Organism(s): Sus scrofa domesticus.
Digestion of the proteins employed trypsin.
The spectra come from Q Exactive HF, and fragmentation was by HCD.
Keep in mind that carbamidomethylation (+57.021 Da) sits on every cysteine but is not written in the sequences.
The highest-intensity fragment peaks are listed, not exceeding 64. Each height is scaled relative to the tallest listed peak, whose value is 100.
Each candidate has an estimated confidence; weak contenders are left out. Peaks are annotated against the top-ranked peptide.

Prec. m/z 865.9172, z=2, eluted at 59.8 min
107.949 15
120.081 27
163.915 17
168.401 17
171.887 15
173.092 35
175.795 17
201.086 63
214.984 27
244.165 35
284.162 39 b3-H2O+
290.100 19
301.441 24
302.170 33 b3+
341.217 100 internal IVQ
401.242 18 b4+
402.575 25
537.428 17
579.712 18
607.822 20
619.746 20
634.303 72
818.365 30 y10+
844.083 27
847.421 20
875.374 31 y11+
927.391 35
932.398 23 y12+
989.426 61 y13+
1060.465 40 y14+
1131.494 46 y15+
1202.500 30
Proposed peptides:
- TSIVQAAAGGGPGGGSGSN(deam)GK - possible, 60%
- anything else - possible, 40%
Neutral mass: 1729.820 Da